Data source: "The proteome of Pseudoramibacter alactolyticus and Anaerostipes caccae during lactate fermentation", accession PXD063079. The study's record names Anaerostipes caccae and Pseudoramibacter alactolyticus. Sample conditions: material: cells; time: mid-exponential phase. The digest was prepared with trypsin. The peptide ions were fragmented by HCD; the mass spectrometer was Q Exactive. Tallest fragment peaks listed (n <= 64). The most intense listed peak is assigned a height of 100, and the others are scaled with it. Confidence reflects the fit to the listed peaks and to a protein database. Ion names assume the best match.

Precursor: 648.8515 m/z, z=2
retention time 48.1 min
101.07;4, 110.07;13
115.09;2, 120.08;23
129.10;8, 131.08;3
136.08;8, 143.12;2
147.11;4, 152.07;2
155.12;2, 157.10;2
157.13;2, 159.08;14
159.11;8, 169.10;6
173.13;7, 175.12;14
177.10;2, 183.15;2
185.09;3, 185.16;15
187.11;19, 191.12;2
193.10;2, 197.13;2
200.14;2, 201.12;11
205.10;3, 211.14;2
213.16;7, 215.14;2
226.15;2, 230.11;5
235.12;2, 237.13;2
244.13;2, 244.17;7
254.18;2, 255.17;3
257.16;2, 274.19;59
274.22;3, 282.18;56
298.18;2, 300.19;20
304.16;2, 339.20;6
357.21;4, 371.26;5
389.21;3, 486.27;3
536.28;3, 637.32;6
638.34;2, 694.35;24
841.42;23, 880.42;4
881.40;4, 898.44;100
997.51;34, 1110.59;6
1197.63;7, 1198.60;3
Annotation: 175.12 y1, 274.19 y2, 389.21 y3, 536.28 y4, 637.32 y5, 694.35 y6, 841.42 y7, 898.44 y8, 997.51 y9, 1110.59 y10, 1197.63 y11, 187.11 b2, 300.19 b3, 257.16 y2-NH3, 169.10 b2-H2O, 282.18 b3-H2O, 159.11 a2, 129.10 internal VG-CO, 131.08 internal GT-CO, 157.10 internal VG, 159.08 internal GT, 173.13 internal SL-CO, 177.10 internal GF-CO, 185.16 internal LV-CO, 201.12 internal SL, 205.10 internal GF, 213.16 internal LV, 304.16 internal VGF, 357.21 internal SLVG, 120.08 imm. F
Suggested sequence: VSLVGFGTFDVR
Estimated confidence: very high, 99%
Not ruled out: none
PTMs: none | Molecular formula: C60H93N15O17 | Calculated mass: 1295.6874 Da | Error: +0.8 ppm | Share of listed intensity explained: 81% | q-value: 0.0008 | Protein match: DNA-binding protein HU (hup, E6MGM2) | Location: 42-53 | Taxon: Pseudoramibacter alactolyticus | Precursor neutral mass: 1295.688 Da | Stretches of unproven order: none